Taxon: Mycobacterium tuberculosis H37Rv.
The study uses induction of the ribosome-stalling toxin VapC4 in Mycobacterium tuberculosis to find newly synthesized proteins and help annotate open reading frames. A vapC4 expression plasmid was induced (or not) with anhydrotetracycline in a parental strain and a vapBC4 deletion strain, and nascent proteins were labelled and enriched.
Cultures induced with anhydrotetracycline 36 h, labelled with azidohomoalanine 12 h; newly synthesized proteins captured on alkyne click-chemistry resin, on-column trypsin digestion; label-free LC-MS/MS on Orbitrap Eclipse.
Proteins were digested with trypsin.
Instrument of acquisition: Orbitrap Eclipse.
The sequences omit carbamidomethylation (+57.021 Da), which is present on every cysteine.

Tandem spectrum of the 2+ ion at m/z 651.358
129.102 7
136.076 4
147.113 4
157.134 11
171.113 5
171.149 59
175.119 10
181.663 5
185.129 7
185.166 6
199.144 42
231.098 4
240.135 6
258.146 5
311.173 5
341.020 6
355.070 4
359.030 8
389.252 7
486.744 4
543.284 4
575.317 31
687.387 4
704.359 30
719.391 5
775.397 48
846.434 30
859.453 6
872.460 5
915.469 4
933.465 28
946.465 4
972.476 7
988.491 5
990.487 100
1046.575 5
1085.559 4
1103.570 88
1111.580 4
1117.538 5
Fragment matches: 171.113 [internal-LG] | 171.149 [a2] | 175.119 [y1] | 199.144 [b2] | 231.098 [internal-ET] | 240.135 [internal-LGS-H2O] | 258.146 [internal-LGS] | 389.252 [y3] | 486.744 [y10-H2O^2+] | 543.284 [y11-H2O^2+] | 575.317 [y5] | 704.359 [y6] | 775.397 [y7] | 846.434 [y8] | 933.465 [y9] | 972.476 [y10-H2O] | 990.487 [y10] | 1085.559 [y11-H2O] | 1103.570 [y11]
Match: VVLGSAAEGETIR
Match probability: 0.99
Modifications: none
Intensity explained: 82%
Measured neutral mass: 1300.701 Da
Order not fixed by the main ion series: G9-E10, T11-I12